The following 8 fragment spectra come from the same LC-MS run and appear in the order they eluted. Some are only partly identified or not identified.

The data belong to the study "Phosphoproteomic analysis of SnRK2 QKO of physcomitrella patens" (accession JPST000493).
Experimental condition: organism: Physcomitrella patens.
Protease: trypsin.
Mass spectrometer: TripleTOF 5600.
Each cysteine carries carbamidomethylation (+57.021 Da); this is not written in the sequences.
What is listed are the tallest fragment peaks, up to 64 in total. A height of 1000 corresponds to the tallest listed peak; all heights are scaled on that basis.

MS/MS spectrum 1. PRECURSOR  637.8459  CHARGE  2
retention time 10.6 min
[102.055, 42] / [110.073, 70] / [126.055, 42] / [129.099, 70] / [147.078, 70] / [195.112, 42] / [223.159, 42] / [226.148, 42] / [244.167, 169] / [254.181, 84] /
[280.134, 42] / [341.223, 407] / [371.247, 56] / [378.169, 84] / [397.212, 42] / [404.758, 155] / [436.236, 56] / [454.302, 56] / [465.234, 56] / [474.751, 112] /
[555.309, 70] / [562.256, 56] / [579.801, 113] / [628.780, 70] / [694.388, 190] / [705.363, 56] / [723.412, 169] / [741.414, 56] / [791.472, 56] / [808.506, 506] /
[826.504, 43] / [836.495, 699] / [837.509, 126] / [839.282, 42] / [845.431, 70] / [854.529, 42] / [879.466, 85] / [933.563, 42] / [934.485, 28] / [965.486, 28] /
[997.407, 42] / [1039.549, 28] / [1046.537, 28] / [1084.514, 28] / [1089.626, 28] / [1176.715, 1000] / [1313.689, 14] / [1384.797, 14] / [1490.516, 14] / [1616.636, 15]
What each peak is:
y2: 244.167
y3: 341.223
y4: 454.302
b3: 371.247
b8: 934.485
b7-H3PO4: 723.412
b8-H3PO4: 836.495
b9-H3PO4: 933.563
Candidates, best first:
1) RLTPS(ph)VSLPPK (confidence 0.45)
2) RLTPSVS(ph)LPPK (confidence 0.35)
3) RLT(ph)PSVSLPPK (confidence 0.05)
Same sequence; the site is what is uncertain.
Measured neutral mass: 1273.677 Da

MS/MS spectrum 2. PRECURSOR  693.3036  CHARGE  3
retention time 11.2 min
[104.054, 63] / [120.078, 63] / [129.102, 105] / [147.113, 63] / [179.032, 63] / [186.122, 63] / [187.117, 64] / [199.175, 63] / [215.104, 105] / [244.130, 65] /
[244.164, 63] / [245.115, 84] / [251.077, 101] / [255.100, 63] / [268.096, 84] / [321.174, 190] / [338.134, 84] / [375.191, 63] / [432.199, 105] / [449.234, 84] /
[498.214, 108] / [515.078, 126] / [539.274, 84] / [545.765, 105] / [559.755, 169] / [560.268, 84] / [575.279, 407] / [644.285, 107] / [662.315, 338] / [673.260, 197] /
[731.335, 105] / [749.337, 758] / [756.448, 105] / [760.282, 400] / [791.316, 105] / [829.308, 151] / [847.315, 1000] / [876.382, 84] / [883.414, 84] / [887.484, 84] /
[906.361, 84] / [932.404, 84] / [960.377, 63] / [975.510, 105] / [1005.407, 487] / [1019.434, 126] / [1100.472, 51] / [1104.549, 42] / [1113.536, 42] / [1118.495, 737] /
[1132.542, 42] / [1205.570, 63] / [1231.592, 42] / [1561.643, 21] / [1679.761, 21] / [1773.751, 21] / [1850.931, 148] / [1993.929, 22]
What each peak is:
y1: 147.113
y3: 321.174
y4: 449.234
y6: 673.260
y7: 760.282
y8: 847.315
y17++: 932.404
b2: 215.104
b8: 876.382
b9: 1005.407
b10: 1118.495
b10++: 559.755
b11: 1231.592
y1-H2O: 129.102
y6-H3PO4: 575.279
y7-H3PO4: 662.315
y8-H3PO4: 749.337
y8-H2O: 829.308
y10-H3PO4: 975.510
y11-H3PO4: 1104.549
y17-H3PO4++: 883.414
b10-H2O: 1100.472
internal GK: 186.122
Imm-M: 104.054
Candidates, best first:
1) VDMSGKEEELLSSGS(ph)QSSK (confidence 0.95)
Molecular formula: C80H137N22O38PS; Cleavages seen: 10 of 18; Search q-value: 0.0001; Measured neutral mass: 2076.889 Da

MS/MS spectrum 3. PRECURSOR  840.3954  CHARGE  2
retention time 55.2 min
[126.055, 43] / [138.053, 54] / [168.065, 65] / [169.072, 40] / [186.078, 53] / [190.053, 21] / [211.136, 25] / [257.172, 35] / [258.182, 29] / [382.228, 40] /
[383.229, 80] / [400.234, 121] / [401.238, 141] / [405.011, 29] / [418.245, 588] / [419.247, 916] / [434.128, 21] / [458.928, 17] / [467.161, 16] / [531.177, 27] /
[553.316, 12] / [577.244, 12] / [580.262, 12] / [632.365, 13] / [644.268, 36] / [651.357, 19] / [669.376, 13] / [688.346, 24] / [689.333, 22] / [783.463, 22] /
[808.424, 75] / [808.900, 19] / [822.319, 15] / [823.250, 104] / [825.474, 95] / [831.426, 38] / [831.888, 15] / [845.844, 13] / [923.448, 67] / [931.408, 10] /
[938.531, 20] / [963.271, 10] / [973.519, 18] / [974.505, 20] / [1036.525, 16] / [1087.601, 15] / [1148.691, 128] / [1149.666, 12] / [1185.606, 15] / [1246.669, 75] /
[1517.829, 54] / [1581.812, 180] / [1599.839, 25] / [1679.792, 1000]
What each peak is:
y8: 923.448
y9: 1036.525
y11: 1246.669
b1: 190.053
b3: 434.128
b4: 531.177
b5: 644.268
y8-H3PO4: 825.474
y11-H3PO4: 1148.691
y12-H3PO4++: 632.365
b5-CH4SO: 580.262
prec-NH3++: 831.888
prec: 1679.792
Candidates, best first:
1) (ac)-M(ox)EDPLLPTGS(ph)GLRR (confidence 0.65)
2) (ac)-M(ox)EDPLLPT(ph)GSGLRR (confidence 0.25)
Same sequence; the site is what is uncertain.
Measured neutral mass: 1678.776 Da

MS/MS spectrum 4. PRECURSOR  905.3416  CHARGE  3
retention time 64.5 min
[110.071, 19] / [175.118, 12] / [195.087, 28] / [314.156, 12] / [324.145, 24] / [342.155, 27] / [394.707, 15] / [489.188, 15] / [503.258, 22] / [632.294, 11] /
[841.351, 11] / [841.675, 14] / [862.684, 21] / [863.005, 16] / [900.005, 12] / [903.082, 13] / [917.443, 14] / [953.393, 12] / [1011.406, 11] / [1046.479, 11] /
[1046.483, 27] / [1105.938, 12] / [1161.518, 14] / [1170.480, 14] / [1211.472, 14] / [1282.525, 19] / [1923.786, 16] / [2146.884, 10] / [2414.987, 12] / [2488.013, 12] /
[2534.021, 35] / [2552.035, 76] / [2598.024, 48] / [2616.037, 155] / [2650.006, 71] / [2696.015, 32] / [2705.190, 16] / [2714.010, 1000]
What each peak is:
y1: 175.118
y5: 503.258
y6: 632.294
y7++: 394.707
y8: 917.443
y9: 1046.483
y10: 1161.518
y20++: 1011.406
b2: 195.087
b3: 342.155
b4: 489.188
y20-H3PO4: 1923.786
y24-H3PO4++: 1211.472
b3-H2O: 324.145
a3: 314.156
prec: 2714.010
Imm-H: 110.071
Candidates, best first:
1) HGFM(ox)GM(ox)GGGS(ph)SSSSSSDEEREGAAER (confidence 0.15)
2) HGFM(ox)GM(ox)GGGSS(ph)SSSSSDEEREGAAER (confidence 0.15)
3) HGFM(ox)GM(ox)GGGSSS(ph)SSSSDEEREGAAER (confidence 0.10)
4) HGFM(ox)GM(ox)GGGSSSS(ph)SSSDEEREGAAER (confidence 0.10)
Same sequence; the site is what is uncertain.
Measured neutral mass: 2713.003 Da

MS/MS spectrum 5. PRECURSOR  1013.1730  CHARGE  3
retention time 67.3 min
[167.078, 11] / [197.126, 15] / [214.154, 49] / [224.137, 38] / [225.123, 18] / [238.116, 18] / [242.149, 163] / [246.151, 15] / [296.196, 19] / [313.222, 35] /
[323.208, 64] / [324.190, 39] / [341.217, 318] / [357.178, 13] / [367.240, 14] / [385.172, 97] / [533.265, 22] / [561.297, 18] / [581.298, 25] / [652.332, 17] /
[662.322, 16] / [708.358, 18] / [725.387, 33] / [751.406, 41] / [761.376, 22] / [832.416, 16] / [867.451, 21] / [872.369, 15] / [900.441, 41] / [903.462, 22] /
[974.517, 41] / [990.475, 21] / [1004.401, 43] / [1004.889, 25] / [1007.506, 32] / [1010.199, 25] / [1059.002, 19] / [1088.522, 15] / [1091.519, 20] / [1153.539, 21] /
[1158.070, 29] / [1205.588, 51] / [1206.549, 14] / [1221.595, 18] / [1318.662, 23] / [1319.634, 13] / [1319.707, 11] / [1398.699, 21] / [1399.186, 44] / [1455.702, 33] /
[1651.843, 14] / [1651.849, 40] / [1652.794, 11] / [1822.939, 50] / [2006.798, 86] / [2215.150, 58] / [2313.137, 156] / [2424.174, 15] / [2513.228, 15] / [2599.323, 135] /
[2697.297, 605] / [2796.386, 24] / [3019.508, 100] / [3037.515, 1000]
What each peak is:
y5: 533.265
y6: 662.322
y7: 761.376
y8: 832.416
y9: 903.462
y10: 990.475
y11: 1091.519
y12: 1205.588
y13: 1318.662
y14: 1455.702
y16: 1651.843
y20++: 1059.002
y22: 2313.137
y23++: 1221.595
y24: 2513.228
y26: 2697.297
y27: 2796.386
y27++: 1398.699
b2: 242.149
b3: 341.217
b7: 725.387
y22-H3PO4: 2215.150
y23-H2O: 2424.174
y26-H3PO4: 2599.323
b2-H2O: 224.137
b2-NH3: 225.123
b3-H2O: 323.208
b3-NH3: 324.190
b7-NH3: 708.358
b10-H2O: 974.517
a2: 214.154
a3: 313.222
prec-NH3+++: 1007.506
prec: 3037.515
internal PSAE: 385.172
internal PSAEPV: 581.298
Candidates, best first:
1) QLVPSAEPVAVQS(ph)PVHLNTSAAVESAEAR (confidence 0.99)
Molecular formula: C127H210N37O47P; Cleavages seen: 17 of 28; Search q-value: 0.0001; Measured neutral mass: 3036.497 Da

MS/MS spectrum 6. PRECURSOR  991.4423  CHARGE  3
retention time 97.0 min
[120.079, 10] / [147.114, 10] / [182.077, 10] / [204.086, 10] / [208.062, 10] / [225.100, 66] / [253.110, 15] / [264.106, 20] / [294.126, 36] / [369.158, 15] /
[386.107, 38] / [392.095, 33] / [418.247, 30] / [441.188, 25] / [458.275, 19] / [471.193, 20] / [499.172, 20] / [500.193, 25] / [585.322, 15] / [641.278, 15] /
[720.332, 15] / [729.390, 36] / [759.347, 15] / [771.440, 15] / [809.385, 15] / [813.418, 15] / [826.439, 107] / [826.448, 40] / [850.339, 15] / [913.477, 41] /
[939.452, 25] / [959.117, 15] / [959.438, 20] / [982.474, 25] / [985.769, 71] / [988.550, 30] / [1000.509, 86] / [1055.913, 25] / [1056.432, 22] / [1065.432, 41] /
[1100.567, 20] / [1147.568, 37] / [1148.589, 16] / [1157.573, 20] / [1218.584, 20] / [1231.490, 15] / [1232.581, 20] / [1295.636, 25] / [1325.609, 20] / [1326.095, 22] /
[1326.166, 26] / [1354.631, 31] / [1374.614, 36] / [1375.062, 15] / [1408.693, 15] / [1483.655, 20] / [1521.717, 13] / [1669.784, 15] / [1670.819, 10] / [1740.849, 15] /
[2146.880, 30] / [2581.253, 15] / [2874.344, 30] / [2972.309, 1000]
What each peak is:
y4: 458.275
y7: 729.390
y8: 826.439
y9: 913.477
y10: 1000.509
y11: 1147.568
y13: 1408.693
y15: 1669.784
y16: 1740.849
y17++: 939.452
y26: 2581.253
y27++: 1374.614
b2: 225.100
b3: 392.095
b21: 2146.880
y27-H3PO4++: 1325.609
b4-H3PO4: 441.188
b21-NH3++: 1065.432
prec-NH3+++: 985.769
prec: 2972.309
Imm-F: 120.079
Candidates, best first:
1) SHS(ph)FGGGGSAGLHAFNNFFSSPPSSPVSR (confidence 0.80)
2) SHSFGGGGS(ph)AGLHAFNNFFSSPPSSPVSR (confidence 0.10)
Same sequence; the site is what is uncertain.
Measured neutral mass: 2971.305 Da

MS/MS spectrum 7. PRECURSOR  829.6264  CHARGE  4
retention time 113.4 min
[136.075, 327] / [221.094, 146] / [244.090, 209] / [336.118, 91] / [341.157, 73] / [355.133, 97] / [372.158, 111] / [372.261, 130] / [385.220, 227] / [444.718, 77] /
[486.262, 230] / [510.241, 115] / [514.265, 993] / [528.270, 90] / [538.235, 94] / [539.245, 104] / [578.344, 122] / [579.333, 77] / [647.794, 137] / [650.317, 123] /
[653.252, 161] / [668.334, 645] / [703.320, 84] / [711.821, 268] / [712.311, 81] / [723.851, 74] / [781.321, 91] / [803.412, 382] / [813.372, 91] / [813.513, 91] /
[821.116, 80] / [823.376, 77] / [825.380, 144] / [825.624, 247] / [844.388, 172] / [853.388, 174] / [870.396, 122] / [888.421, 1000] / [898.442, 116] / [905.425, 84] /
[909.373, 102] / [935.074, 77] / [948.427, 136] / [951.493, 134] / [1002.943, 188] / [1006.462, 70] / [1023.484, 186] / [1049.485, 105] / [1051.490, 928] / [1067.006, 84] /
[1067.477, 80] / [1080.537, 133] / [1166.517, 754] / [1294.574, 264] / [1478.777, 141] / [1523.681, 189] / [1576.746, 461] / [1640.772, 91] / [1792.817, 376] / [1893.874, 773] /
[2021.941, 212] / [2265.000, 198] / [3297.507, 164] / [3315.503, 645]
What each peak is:
y3: 372.261
y7: 905.425
y9: 1049.485
y14: 1576.746
y15++: 853.388
y16: 1792.817
y17: 1893.874
y18: 2021.941
y20: 2265.000
b3: 385.220
b4: 514.265
b6: 668.334
b8: 888.421
b8++: 444.718
b9: 1051.490
b10: 1166.517
b11: 1294.574
b11++: 647.794
b12++: 711.821
b13: 1523.681
b15++: 870.396
y5-H3PO4: 578.344
y9-H3PO4: 951.493
y10-H3PO4: 1080.537
y14-H3PO4: 1478.777
y15-H2O++: 844.388
y17-H3PO4++: 898.442
y18-NH3++: 1002.943
b6-H2O: 650.317
prec-NH3++++: 825.380
prec: 3315.503
internal GY: 221.094
internal GYD: 336.118
internal PTSLE: 528.270
internal PGYGY: 538.235
Imm-Y: 136.075
prec-NH3++++ 13C: 825.624
Candidates, best first:
1) RVEEPGYGYDQQTSEPTSLESGTQHS(ph)PKK (confidence 0.95)
Molecular formula: C137H212N39O55P; Cleavages seen: 14 of 28; Measured neutral mass: 3314.476 Da

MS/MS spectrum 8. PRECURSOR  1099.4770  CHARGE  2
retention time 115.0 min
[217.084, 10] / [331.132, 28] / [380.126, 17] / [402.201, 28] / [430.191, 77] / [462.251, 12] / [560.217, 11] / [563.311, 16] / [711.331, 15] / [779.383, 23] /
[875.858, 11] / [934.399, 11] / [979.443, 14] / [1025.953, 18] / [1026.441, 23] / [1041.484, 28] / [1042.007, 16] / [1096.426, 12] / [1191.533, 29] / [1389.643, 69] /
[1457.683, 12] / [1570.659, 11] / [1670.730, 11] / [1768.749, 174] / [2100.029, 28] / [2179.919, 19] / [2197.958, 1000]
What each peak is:
y4: 462.251
y5: 563.311
y7: 779.383
y9: 979.443
y11: 1191.533
y13: 1389.643
y14: 1570.659
y16: 1768.749
y17++: 934.399
b2: 217.084
b4: 430.191
b19++: 1025.953
y16-H2O++: 875.858
b7-H3PO4: 711.331
a4: 402.201
Candidates, best first:
1) SENVPTT(ph)PTPDAESETSKVE (confidence 0.95)
Molecular formula: C87H141N22O42P; Cleavages seen: 11 of 19; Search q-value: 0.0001; Measured neutral mass: 2196.939 Da